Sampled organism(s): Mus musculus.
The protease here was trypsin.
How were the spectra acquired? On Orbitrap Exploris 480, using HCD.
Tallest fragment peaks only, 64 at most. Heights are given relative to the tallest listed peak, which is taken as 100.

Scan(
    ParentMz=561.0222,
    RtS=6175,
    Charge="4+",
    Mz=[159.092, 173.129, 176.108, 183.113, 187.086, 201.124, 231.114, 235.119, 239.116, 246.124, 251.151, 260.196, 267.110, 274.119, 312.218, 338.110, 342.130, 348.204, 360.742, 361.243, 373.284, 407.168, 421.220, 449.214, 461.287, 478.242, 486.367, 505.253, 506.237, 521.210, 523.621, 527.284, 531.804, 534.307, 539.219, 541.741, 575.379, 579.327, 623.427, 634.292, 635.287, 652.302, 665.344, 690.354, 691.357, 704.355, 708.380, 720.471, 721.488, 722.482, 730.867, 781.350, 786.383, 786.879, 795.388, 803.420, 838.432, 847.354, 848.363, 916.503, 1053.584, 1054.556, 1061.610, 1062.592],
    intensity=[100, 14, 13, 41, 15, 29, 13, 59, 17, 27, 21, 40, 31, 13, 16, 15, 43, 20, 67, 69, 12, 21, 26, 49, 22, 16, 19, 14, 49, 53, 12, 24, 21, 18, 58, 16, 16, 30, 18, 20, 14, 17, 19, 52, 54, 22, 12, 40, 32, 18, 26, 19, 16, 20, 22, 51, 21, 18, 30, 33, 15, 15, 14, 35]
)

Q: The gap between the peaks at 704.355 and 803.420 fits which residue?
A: The interval measures 99.065 and matches valine (V), residue mass 99.068.

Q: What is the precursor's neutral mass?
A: 2240.060 Da. Working: subtract the proton mass 1.00728 from the m/z, then multiply by 4.

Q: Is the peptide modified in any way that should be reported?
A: Modifications to report: none.

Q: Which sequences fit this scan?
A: HEQGSIEMFEHLVNSNELK [secure, 99%]

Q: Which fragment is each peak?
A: a(2)+ at 239.116 | y(2)+ at 260.196 | b(2)+ at 267.110 | b(5)-H2O+ at 521.210 | y(9)++ at 527.284 | b(5)+ at 539.219 | b(6)-H2O+ at 634.292 | b(6)-NH3+ at 635.287 | b(6)+ at 652.302 | y(11)++ at 665.344 | y(6)+ at 704.355 | y(12)++ at 730.867 | b(7)+ at 781.350 | y(13)-H2O++ at 786.383 | y(13)-NH3++ at 786.879 | y(13)++ at 795.388 | y(7)+ at 803.420 | y(8)+ at 916.503 | y(9)+ at 1053.584

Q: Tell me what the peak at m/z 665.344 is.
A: It is y(11)++ at m/z 665.344: the last 11 residues (FEHLVNSNELK), charge 2+.